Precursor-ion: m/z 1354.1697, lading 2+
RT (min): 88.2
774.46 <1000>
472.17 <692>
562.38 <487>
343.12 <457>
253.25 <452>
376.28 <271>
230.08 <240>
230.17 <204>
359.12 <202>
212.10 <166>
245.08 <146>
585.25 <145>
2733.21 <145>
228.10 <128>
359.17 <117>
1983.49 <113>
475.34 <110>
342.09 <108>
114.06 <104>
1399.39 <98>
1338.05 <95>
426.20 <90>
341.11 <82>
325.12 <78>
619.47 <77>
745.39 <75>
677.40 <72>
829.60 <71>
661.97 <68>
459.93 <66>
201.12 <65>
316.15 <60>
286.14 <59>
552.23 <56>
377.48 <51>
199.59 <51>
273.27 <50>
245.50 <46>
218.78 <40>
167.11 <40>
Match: [+42.0106]-ANDELQSLDLGYDPNFVPDSVK[+229.1629]
Conf.: 90%
Chemical formula: C117[13C]4H184N27[15N]O42 | Precursor error: +0.8 ppm | Matched intensity: 73% | Bond coverage: 10 of 21 | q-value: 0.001 | Measured neutral mass: 2706.325 Da | Order taken from the database: Q6-V17
Fragment annotation: y1 at 376.28, y2 at 475.34, y3 at 562.38, y4 at 677.40, y5 at 774.46, b1 at 114.06, b2 at 228.10, b3 at 343.12, b4 at 472.17, b5 at 585.25, b3-H2O at 325.12, internal SL at 201.12, internal PN at 212.10, internal ND at 230.08, internal DE at 245.08, internal DLG at 286.14, internal SLD at 316.15, internal NDE-H2O at 341.11, internal NDE at 359.12, internal PNF at 359.17, tag ion at 230.17

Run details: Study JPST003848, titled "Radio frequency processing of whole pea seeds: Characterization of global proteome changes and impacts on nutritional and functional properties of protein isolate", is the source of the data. Sampled organism(s): Lathyrus oleraceus subsp. oleraceus. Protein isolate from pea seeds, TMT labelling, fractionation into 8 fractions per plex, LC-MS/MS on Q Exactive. Sample details: material: seed protein isolate. enzyme=trypsin. Instrument = Q Exactive.